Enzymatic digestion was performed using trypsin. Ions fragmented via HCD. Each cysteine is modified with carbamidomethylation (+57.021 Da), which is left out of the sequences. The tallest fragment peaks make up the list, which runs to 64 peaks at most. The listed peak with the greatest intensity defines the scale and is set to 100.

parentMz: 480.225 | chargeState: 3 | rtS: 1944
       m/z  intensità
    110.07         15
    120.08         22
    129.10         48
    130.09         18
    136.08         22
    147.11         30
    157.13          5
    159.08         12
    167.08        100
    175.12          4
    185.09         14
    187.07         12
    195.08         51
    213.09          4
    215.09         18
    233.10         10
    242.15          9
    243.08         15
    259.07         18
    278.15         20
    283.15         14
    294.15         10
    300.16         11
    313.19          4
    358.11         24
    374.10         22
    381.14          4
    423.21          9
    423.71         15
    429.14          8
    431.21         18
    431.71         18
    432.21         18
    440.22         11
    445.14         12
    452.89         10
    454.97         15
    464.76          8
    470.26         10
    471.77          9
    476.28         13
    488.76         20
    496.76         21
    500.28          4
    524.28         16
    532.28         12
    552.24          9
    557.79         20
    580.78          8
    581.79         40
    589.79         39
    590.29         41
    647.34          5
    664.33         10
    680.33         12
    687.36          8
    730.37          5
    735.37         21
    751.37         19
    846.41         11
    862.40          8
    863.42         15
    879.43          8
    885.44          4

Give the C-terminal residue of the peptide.
Residue: lysine (K).

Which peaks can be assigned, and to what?
147.11 [y1 +K], 294.15 [y2 +M[+15.9949]], 552.24 [y4 +EE], 680.33 [y5 +K], 751.37 [y6 +A], 879.43 [y7 +Q], 440.22 [y7 2+], 496.76 [y8 2+ +I], 532.28 [y9 2+ +A], 589.79 [y10 2+ +D], 129.10 [y1-H2O], 130.09 [y1-NH3], 862.40 [y7-NH3], 431.21 [y7-H2O 2+], 431.71 [y7-NH3 2+], 464.76 [y8-CH4SO 2+], 500.28 [y9-CH4SO 2+], 557.79 [y10-CH4SO 2+], 580.78 [y10-H2O 2+], 243.08 [b2-H2O], 358.11 [b3-H2O], 429.14 [b4-H2O], 233.10 [a2], 300.16 [DAI internal], 313.19 [AIQ internal], 432.21 [y7-NH3 2+ isotope], 590.29 [y10 2+ isotope]

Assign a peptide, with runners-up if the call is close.
EMDAIQAKEEM[+15.9949]K
ID confidence: firm

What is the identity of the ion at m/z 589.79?
The annotation at m/z 589.79 is y10 2+, which stands for the last 10 residues (DAIQAKEEMK), charge 2+.

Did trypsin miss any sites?
Missed sites: 1, after K8.

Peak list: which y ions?
y1, y2, y4, y5, y6, y7, y8, y9 and y10.